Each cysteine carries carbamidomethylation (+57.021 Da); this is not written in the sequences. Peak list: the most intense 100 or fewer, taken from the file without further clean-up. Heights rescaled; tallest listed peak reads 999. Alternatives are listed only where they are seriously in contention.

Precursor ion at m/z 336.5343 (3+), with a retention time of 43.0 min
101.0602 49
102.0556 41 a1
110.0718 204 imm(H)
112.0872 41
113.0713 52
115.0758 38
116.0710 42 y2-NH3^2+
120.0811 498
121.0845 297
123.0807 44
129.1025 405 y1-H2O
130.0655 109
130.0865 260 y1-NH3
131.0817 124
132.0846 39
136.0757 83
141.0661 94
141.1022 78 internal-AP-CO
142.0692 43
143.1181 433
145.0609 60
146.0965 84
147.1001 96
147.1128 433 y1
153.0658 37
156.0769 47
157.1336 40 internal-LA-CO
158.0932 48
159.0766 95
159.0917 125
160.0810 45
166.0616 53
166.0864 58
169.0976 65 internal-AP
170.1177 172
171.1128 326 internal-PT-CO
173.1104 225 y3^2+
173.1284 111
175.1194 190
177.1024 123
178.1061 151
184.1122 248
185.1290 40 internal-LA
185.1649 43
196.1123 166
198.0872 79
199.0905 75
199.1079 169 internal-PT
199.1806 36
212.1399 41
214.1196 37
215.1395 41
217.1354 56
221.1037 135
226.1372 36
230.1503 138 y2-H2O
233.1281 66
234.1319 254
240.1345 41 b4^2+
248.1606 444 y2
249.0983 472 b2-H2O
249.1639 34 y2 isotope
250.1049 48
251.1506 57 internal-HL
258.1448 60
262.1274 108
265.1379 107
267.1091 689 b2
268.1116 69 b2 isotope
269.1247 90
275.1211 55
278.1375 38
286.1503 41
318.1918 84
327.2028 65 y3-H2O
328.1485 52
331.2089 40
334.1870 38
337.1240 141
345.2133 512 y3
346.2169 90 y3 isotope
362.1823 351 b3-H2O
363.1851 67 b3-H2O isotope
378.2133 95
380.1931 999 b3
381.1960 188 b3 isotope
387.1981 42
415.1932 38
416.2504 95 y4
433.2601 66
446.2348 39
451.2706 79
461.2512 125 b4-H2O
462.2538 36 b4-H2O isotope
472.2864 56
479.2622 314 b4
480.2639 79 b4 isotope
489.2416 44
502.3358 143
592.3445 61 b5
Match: EHLVLAPTK
Certainty: 0.99
Modifications: none; Chemical formula: C46H78N12O13; Theoretical neutral mass: 1006.5811 Da; Matched intensity: 54%; Cleavages seen: 7 of 8; Measured neutral mass: 1006.581 Da

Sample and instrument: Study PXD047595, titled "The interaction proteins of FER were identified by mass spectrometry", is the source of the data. The origin of the sample is Arabidopsis thaliana. Sample details: genotype: FER-GFP transgenic; treatment: FER-GFP pull-down. The digest was prepared with trypsin. Fragmentation was carried out by HCD, with Q Exactive Plus as the instrument.